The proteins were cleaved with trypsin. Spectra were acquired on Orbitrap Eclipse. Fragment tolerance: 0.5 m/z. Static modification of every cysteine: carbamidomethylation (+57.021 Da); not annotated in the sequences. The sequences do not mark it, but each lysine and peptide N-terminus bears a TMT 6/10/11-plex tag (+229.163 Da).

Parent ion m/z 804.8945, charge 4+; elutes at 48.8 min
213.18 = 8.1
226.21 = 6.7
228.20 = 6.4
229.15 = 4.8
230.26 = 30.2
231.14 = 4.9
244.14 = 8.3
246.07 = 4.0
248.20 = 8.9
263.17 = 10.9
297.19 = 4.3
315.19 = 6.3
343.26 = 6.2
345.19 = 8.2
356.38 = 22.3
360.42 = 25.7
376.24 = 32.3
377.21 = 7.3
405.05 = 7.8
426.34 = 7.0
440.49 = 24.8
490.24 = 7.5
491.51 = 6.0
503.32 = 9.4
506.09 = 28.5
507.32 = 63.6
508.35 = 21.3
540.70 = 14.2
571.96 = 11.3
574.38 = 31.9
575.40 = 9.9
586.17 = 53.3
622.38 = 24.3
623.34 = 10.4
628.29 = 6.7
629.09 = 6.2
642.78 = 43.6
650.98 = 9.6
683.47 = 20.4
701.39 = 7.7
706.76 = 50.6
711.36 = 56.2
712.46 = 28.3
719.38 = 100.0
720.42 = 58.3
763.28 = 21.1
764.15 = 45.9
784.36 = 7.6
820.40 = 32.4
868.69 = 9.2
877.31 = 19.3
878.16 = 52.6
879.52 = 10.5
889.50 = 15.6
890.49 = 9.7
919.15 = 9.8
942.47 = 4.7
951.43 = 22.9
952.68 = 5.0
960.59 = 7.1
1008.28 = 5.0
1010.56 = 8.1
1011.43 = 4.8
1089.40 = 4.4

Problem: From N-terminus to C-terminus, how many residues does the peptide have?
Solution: A total of 25 residues.

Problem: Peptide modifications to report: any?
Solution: Yes (oxidation on M15).

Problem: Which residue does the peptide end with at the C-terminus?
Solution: It is lysine (K).

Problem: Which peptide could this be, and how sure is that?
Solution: DGTAHPAMCLQNLDM[+15.9949]LNEAGLPDMK
Confidence in the match: 99%

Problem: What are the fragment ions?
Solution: y1 (376.24), y2 (507.32), y3 (622.38), y4 (719.38), y4++ (360.42), y6 (889.50), y7 (960.59), b1 (345.19), b3 (503.32), b4 (574.38), b5 (711.36), b5++ (356.38), b7 (879.52), b7++ (440.49), b8 (1010.56), b8++ (506.09), b9++ (586.17), b10++ (642.78), b11++ (706.76), b12++ (763.28), b14++ (877.31), y2-NH3 (490.24), y4-H2O (701.39), y1 isotope (377.21), y2 isotope (508.35), b4 isotope (575.40), y3 isotope (623.34), b5 isotope (712.46), y4 isotope (720.42), y6 isotope (890.49), b8 isotope (1011.43)

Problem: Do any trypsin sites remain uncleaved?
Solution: No missed sites.

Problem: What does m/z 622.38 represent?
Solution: The annotation at m/z 622.38 is y3, which stands for the last 3 residues (DMK), charge 1+.

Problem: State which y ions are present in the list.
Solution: y1, y2, y3, y4, y6 and y7.

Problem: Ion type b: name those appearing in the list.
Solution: b1, b3, b4, b5, b7, b8, b9, b10, b11, b12 and b14.